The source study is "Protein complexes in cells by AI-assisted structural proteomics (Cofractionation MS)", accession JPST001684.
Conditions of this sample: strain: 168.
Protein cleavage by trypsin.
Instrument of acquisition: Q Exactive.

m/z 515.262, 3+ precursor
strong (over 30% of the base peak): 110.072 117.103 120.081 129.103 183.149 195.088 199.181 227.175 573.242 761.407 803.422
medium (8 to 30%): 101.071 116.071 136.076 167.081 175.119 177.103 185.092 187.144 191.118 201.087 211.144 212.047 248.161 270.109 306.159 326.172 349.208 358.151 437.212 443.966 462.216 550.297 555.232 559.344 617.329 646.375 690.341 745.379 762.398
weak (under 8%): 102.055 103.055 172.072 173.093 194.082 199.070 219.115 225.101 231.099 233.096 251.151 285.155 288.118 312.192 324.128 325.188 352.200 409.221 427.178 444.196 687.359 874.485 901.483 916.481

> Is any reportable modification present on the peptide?
No modification to report.

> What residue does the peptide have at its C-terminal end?
Residue: lysine (K).

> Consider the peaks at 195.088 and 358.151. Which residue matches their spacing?
With a residue mass of 163.063, tyrosine (Y) matches the gap of 163.063.

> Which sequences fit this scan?
GHYSQPLDSPLTTK (very strong, 99%)

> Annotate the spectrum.
101.071 -> immonium Q, 110.072 -> immonium H, 116.071 -> y2-17(2+), 129.103 -> y1-18, 136.076 -> immonium Y, 195.088 -> b2, 248.161 -> y2, 312.192 -> internal-PLT, 326.172 -> internal-PLD, 349.208 -> y3, 358.151 -> b3, 427.178 -> b4-18, 550.297 -> y10(2+), 555.232 -> b5-18, 559.344 -> y5, 573.242 -> b5, 646.375 -> y6, 690.341 -> b13-18(2+), 761.407 -> y7, 874.485 -> y8

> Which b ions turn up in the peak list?
b2, b3 and b5.

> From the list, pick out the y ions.
y2, y3, y5, y6, y7, y8 and y10.